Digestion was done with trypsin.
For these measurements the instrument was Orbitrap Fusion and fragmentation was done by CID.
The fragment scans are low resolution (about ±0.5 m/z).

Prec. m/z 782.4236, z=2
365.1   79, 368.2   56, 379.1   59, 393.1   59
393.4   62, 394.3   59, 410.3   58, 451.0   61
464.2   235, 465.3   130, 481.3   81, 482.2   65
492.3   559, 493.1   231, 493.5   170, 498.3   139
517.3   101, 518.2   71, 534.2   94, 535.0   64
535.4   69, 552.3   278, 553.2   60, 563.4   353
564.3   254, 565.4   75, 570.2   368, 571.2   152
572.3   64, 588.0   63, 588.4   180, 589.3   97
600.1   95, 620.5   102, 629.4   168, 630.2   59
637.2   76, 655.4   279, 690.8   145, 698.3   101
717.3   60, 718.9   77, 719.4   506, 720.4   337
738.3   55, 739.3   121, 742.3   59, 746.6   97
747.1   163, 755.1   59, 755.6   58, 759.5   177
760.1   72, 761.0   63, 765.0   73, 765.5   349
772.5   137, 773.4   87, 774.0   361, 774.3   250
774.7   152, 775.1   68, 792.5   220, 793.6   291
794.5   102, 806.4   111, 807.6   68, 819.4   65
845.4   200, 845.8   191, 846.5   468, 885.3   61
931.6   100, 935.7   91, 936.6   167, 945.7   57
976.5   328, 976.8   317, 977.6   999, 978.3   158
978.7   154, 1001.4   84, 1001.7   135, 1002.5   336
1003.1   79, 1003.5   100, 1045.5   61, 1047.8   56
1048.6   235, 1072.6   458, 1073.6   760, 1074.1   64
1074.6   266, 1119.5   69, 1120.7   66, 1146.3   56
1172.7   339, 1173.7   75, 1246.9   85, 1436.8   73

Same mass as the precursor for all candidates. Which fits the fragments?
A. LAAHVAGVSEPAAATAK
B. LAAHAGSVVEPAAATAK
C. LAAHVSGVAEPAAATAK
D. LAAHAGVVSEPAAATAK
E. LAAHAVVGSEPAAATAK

A = LAAHVAGVSEPAAATAK. A count of matched b and y ions gives 15 for A, 9 for B, 12 for C, 12 for D and 13 for E.

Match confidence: 0.99
Fragment assignments:
492.3 → b5
719.4 → b8
1072.6 → y12
563.4 → b6
464.2 → a5
845.4 → y9
629.4 → y7
1001.7 → y11
806.4 → b9
620.5 → b7
807.6 → b9 isotope
393.4 → b4
630.2 → y7 isotope